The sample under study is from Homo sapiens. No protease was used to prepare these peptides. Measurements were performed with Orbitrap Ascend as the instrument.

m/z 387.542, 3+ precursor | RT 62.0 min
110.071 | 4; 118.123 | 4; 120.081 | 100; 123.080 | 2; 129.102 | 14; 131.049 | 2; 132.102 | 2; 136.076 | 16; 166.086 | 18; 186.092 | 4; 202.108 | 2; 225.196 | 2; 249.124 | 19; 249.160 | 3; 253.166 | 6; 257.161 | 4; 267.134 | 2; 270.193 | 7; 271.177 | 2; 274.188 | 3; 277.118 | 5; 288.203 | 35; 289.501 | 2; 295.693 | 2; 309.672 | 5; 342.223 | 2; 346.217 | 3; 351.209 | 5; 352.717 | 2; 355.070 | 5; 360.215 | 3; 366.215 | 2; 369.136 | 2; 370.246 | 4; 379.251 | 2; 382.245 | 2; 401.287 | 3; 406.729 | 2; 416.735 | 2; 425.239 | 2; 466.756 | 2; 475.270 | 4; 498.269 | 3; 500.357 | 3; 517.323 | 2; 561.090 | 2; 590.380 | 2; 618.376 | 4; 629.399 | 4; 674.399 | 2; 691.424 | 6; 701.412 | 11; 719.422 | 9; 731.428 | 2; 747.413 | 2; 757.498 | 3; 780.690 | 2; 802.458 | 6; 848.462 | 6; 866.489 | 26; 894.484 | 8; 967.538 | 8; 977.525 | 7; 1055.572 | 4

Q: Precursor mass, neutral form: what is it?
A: By the relation M = (m/z − 1.00728) × 3, M is 1159.604 Da.

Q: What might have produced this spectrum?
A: FEKGRIYTF, probability 99%

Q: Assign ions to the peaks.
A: 120.08: imm. F | 866.49: y7-H2O | 249.12: a2 | 166.09: y1 | 136.08: imm. Y | 894.48: b7 | 270.19: int(RI) | 977.53: b8-H2O | 309.67: b5(2+) | 277.12: b2 | 498.27: b8(2+) | 731.43: b6 | 342.22: int(KGR) | 267.13: y2 | 366.22: b6(2+)

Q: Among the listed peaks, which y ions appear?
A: y1 and y2.

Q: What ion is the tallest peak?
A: The m/z 120.081 peak is imm. F, meaning the immonium ion of phenylalanine.

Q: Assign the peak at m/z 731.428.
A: The ion b6 accounts for m/z 731.428: the first 6 residues (FEKGRI), charge 1+.